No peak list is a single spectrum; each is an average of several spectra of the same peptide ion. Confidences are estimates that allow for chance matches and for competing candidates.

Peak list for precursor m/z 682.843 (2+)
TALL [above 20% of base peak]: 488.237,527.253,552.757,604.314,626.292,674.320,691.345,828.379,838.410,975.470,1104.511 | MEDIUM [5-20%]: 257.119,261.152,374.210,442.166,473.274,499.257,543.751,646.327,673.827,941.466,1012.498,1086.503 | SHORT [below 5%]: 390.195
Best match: LFEHFSMVAQR (firm)
Chemical formula: C62H93N17O16S
Monoisotopic mass: 1363.6707 Da
Explained intensity: 90%
Bonds covered: 8 of 10
Residues whose order the peaks leave open: A9-R11
Peak annotations: b2 = 261.152, y3 = 374.210, b3 = 390.195, y4 = 473.274, y8++ = 488.237, a4 = 499.257, b4 = 527.253, y9-H2O++ = 543.751, y9++ = 552.757, y5 = 604.314, y10++ = 626.292, a5 = 646.327, precursor-H2O++ = 673.827, b5 = 674.320, y6 = 691.345, y7 = 838.410, y8 = 975.470, y9-H2O = 1086.503, y9 = 1104.511

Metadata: The sample derives from Zea mays. Fragmentation was carried out by CID.